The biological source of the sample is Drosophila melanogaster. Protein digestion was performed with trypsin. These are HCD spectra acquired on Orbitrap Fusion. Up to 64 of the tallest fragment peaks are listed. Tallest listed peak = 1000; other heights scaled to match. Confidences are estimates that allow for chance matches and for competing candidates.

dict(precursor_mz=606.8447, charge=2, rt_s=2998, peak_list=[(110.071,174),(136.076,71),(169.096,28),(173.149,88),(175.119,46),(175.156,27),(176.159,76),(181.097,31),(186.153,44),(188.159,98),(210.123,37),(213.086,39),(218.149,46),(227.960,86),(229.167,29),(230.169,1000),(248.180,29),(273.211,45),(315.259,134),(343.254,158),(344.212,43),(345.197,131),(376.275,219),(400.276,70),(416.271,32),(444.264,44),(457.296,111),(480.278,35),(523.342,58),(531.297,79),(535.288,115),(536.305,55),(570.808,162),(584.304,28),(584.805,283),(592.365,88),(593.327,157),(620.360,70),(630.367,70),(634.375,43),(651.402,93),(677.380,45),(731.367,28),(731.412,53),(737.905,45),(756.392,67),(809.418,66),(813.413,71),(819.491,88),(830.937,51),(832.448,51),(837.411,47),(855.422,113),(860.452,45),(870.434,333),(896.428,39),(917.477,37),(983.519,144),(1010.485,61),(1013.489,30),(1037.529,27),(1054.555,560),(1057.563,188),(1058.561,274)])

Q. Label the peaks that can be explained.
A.
136.076	imm(Y)
230.169	intact tag
315.259	a1
343.254	b1
376.275	y1
400.276	b2
457.296	b3
536.305	y2
592.365	a4
593.327	y3
620.360	b4
677.380	b5
756.392	y4
809.418	a6
813.413	y5
837.411	b6
870.434	y6

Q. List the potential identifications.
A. [TMT6plex]-LGGYGC[Carbamidomethyl]K[TMT6plex], 99%

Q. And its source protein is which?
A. lysozyme (l(2)k04810, Q7JYZ0), residues 128 to 134.